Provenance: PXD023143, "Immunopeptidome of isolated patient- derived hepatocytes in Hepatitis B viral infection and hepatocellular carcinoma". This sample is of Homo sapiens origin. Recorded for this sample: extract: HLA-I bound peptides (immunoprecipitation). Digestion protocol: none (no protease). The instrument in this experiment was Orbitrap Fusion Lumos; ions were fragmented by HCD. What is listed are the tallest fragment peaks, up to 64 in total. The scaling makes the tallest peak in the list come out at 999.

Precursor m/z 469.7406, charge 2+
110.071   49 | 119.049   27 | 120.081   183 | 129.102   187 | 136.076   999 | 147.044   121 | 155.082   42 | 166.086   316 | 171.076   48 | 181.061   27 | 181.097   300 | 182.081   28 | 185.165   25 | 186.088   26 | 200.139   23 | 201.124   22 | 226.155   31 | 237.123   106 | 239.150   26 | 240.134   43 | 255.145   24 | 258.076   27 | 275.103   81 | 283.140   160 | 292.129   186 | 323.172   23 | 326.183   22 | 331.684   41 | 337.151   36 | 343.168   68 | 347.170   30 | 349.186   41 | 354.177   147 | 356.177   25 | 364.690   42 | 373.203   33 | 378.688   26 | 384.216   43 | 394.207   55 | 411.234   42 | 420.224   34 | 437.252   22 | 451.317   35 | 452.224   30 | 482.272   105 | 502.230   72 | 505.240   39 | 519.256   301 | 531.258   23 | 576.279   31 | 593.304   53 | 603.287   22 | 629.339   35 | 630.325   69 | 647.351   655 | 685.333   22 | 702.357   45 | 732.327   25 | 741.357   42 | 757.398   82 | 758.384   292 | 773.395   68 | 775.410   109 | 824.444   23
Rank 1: YQKPGQAF
Match confidence: 99%
PTMs: none
Chemical formula: C44H63N11O12
Mass error: +0.9 ppm
Share of listed intensity explained: 68%
Protein: Stabilin-1 (STAB1, Q9NY15)
Residues: 292-299
Precursor neutral mass: 937.467 Da
Residues whose order the peaks leave open: P4-Q6
Explained peaks:
110.071   49 <?> | 119.049   27 <?> | 120.081   183 <imm(F)> | 129.102   187 <?> | 136.076   999 <imm(Y)> | 147.044   121 <?> | 155.082   42 <int PG> | 166.086   316 <y1> | 171.076   48 <?> | 181.061   27 <?> | 181.097   300 <?> | 182.081   28 <?> | 185.165   25 <?> | 186.088   26 <int GQ> | 200.139   23 <?> | 201.124   22 <?> | 226.155   31 <int KP> | 237.123   106 <y2> | 239.150   26 <?> | 240.134   43 <?> | 255.145   24 <?> | 258.076   27 <?> | 275.103   81 <b2-NH3> | 283.140   160 <int PGQ> | 292.129   186 <b2> | 323.172   23 <?> | 326.183   22 <?> | 331.684   41 <?> | 337.151   36 <?> | 343.168   68 <b6-NH3^2> | 347.170   30 <y3-H2O> | 349.186   41 <?> | 354.177   147 <int PGQA> | 356.177   25 <?> | 364.690   42 <?> | 373.203   33 <?> | 378.688   26 <b7-NH3^2> | 384.216   43 <?> | 394.207   55 <?> | 411.234   42 <int QKPG> | 420.224   34 <b3> | 437.252   22 <?> | 451.317   35 <?> | 452.224   30 <?> | 482.272   105 <?> | 502.230   72 <y5-NH3> | 505.240   39 <?> | 519.256   301 <y5> | 531.258   23 <?> | 576.279   31 <?> | 593.304   53 <?> | 603.287   22 <?> | 629.339   35 <?> | 630.325   69 <y6-NH3> | 647.351   655 <y6> | 685.333   22 <b6-NH3> | 702.357   45 <b6> | 732.327   25 <?> | 741.357   42 <?> | 757.398   82 <?> | 758.384   292 <y7-NH3> | 773.395   68 <b7> | 775.410   109 <y7> | 824.444   23 <?>